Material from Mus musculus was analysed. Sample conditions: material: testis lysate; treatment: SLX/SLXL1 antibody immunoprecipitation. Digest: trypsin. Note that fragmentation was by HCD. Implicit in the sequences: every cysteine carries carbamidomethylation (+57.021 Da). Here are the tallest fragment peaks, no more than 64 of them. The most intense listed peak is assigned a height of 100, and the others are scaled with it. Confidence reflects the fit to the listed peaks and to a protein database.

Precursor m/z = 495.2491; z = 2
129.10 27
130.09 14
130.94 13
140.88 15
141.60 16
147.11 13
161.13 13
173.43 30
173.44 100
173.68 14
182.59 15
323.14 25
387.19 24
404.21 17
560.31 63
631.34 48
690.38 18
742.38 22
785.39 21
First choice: ETQAGVQEK (very strong, 99%)
Modified residues: none | Elemental formula: C40H68N12O17 | Precursor mass error: +1.1 ppm | Explained intensity: 45% | Bonds covered: 4 of 8 | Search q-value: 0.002 | Species: Mus musculus
Ion assignments: 560.31 = y5 | 631.34 = y6 | 129.10 = y1-H2O | 387.19 = y3-NH3 | 742.38 = y7-NH3 | 404.21 = y3 | 130.09 = y1-NH3 | 147.11 = y1